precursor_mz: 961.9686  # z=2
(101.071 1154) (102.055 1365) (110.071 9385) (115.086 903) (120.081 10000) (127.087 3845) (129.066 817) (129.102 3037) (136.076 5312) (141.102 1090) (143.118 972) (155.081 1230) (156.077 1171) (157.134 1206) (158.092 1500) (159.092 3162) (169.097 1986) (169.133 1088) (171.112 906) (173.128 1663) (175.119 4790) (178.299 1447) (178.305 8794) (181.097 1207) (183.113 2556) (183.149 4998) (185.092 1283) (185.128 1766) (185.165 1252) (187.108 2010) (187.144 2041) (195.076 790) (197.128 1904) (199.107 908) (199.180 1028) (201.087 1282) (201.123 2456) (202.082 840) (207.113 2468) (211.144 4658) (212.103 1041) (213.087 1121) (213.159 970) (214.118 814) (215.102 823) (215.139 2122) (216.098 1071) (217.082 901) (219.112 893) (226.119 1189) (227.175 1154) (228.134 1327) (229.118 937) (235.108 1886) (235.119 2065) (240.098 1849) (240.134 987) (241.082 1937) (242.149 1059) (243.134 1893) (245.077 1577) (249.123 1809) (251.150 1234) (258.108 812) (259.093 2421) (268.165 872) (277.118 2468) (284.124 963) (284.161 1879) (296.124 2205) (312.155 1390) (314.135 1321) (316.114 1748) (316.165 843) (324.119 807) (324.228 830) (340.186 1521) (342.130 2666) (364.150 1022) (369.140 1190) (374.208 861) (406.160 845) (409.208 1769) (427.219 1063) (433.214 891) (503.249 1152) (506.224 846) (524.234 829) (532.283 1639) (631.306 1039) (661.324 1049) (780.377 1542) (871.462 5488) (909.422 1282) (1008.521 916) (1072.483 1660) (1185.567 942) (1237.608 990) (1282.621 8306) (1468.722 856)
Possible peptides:
1. [Gln->pyro-Glu]-QETISVPLYEQYWQR: high, 99%
Modifications: cyclisation to pyroglutamate on the N-terminus | Formula: C89H127N21O27 | Intensity explained: 24% | Bond coverage: 9 of 14 | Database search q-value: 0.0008 | Protein match: Basement membrane-specific heparan sulfate proteoglycan core protein (O3P69_003490, A0AAW0UMJ9) | Protein's organism: Scylla paramamosain | Measured neutral mass: 1921.923 Da | Order not shown by the fragments: Q1-E2, S5-V6, Q11-Q14
Fragment ions:
m/z 1282.621: y9
m/z 136.076: immonium Y
m/z 175.119: y1
m/z 159.092: immonium W
m/z 342.130: b3
m/z 241.082: b2
m/z 284.161: int. SVP
m/z 1072.483: y7
m/z 780.377: y5
m/z 158.092: y1-NH3
m/z 102.055: immonium E
m/z 314.135: a3
m/z 909.422: y6
m/z 101.071: immonium Q
m/z 503.249: int. PLYE
m/z 213.087: a2
m/z 631.306: int. PLYEQ
m/z 1185.567: y8
m/z 374.208: int. PLY
m/z 1468.722: y11
m/z 524.234: b5-H2O
m/z 324.119: b3-H2O

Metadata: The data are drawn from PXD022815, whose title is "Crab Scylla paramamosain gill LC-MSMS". Sample: Scylla paramamosain. Cleavage enzyme: trypsin. The measurements used Orbitrap Fusion Lumos as the mass spectrometer and HCD for fragmentation.